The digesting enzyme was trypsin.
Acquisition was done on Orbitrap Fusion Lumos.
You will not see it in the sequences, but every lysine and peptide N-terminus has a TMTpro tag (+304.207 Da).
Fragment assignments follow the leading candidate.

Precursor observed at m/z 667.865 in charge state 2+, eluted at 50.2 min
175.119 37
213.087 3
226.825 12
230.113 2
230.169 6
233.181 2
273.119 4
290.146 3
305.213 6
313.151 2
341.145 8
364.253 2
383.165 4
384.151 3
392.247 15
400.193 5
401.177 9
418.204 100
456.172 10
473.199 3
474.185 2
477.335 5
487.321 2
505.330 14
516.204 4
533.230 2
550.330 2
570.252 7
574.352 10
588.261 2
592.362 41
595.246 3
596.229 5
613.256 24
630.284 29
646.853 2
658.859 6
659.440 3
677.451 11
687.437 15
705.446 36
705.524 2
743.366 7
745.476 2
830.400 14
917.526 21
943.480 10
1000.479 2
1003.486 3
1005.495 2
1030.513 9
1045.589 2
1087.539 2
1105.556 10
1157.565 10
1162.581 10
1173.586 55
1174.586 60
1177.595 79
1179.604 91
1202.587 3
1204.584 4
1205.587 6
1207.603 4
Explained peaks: {"y1": 175.12, "int. PD": 213.09, "y2-NH3": 273.12, "y2": 290.15, "intact tag": 305.21, "int. PDQ": 341.15, "a1": 364.25, "b1": 392.25, "y3-H2O": 400.19, "y3-NH3": 401.18, "y3": 418.20, "int. PDQD": 456.17, "a2": 477.34, "b2-H2O": 487.32, "b2": 505.33, "y4-NH3": 516.20, "y4": 533.23, "b3-H2O": 574.35, "b3": 592.36, "y5-NH3": 613.26, "y5": 630.28, "prec-H2O(2+)": 658.86, "a4": 677.45, "b4-H2O": 687.44, "b4": 705.45, "y6": 743.37, "y7": 830.40, "b6": 917.53, "y8": 943.48, "b7": 1045.59}
Top candidate: SISIPDQDR (0.99)
PTMs: only the fixed ones
Molecular formula: C50[13C]7H96N14[15N]2O20
Monoisotopic mass: 1333.7162 Da
Share of listed intensity explained: 52%
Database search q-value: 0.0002